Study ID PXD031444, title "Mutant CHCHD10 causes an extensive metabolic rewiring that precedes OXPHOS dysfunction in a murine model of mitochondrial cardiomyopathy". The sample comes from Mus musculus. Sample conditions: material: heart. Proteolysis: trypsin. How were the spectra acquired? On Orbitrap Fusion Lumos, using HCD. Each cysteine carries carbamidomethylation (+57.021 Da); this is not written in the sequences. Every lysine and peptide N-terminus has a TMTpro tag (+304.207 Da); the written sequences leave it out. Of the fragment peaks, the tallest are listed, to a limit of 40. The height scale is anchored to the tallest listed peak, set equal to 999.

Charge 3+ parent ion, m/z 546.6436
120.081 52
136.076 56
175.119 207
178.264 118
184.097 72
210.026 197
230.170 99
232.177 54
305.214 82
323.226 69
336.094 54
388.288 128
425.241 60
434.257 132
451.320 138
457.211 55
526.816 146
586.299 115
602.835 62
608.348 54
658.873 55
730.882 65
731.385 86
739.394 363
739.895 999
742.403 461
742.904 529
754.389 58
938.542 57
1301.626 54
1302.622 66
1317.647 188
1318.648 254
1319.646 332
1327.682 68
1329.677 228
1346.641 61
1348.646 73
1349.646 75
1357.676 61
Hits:
  EGKEYTFR	fairly high, 90%
Theoretical neutral mass: 1636.9070 Da
Mass error: +1.2 ppm
Share of listed intensity explained: 16%
Backbone bonds with an ion: 5 of 7
Species: Mus musculus
Observed mass: 1636.909 Da
Residues whose order the peaks leave open: G2-E4
Interpreted peaks: {"120.081": "F immonium", "136.076": "Y immonium", "175.119": "y1", "305.214": "whole tag", "434.257": "b1", "526.816": "b4^2+", "586.299": "y4", "602.835": "y7^2+", "608.348": "b5^2+", "658.873": "b6^2+"}